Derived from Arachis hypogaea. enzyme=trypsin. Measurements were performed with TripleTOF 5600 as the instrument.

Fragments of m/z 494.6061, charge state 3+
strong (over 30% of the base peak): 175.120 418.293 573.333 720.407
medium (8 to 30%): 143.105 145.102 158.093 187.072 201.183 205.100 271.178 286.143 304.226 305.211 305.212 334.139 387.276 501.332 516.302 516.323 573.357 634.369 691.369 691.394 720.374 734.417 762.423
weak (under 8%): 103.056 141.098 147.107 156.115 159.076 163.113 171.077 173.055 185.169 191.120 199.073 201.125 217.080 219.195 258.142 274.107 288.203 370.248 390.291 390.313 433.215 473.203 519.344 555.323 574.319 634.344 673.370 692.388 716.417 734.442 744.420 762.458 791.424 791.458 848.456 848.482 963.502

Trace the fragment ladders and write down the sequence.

The precursor at m/z 494.6061 with charge 3+ has a neutral mass of 1480.796 Da.

From a start of water plus a proton (19.018), the y ions read from the C-terminal end:
y1 175.120: +156.102 = R
y2 288.203: +113.083 = L/I
y3 387.276: +99.073 = V
y4 516.323: +129.047 = E
y5 573.333: +57.010 = G
y6 720.407: +147.074 = F
y(n) 848.456: +128.049 = a gap consistent with Q, or A + G
y(n) 963.502: +115.046 = D
Interval from the last y ion to the full peptide (MH+): 518.30 = a gap consistent with D + V, after taking off the terminal +304.21

b series, reading in from the N-terminus, initial value a proton (1.007):
b1 418.293: +417.286 = L/I with the terminal +304.21
b2 519.344: +101.051 = T
b3 634.369: +115.025 = D
b4 691.394: +57.025 = G
b5 762.423: +71.029 = A

Record: peptide [iTRAQ8plex]-LTDGAFGEVLR, matched; mass 1480.819 Da, calculated. These steps cannot tell L from I.

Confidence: firm, 99%
Labelled peaks:
mz,ion
158.093,y1-NH3
159.076,internal GE-CO
173.055,internal DG
175.120,y1
187.072,internal GE
199.073,internal TD-H2O
217.080,internal TD
271.178,y2-NH3
288.203,y2
305.212,whole tag
334.139,internal FGE
370.248,y3-NH3
387.276,y3
418.293,b1
501.332,b2-H2O
516.323,y4
519.344,b2
555.323,y5-H2O
573.333,y5
634.369,b3
673.370,b4-H2O
691.394,b4
720.407,y6
744.420,b5-H2O
762.423,b5
848.456,y8
963.502,y9